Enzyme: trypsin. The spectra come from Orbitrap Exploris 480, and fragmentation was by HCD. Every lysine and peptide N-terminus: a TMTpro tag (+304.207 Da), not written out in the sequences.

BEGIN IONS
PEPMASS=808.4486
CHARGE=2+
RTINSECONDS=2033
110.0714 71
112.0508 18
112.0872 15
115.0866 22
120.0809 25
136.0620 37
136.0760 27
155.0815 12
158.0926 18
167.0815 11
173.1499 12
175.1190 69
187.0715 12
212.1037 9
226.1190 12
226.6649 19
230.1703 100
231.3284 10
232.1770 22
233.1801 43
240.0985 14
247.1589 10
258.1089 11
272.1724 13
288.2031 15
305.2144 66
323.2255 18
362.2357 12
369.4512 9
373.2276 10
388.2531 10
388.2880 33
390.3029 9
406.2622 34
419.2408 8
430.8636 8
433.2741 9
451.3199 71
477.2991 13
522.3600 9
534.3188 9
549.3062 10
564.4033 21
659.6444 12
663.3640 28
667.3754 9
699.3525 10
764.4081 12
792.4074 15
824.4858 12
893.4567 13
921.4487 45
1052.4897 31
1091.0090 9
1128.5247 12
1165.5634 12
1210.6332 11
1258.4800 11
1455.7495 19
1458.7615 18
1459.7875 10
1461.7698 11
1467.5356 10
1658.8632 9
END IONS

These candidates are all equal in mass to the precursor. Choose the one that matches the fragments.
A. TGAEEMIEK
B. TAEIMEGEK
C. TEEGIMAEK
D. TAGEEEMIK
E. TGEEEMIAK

Final answer: D, TAGEEEMIK. The b and y ions that match come to 8 for A, 5 for B, 4 for C, 12 for D and 5 for E.

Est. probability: 0.99
Labelled peaks:
240.0985 internal AGE-H2O
258.1089 internal AGE
305.2144 whole tag
406.2622 b1
451.3199 y1
477.2991 b2
534.3188 b3
564.4033 y2
663.3640 b4
764.4081 a5
792.4074 b5
824.4858 y4
893.4567 a6
921.4487 b6
1052.4897 b7
1165.5634 b8
1210.6332 y8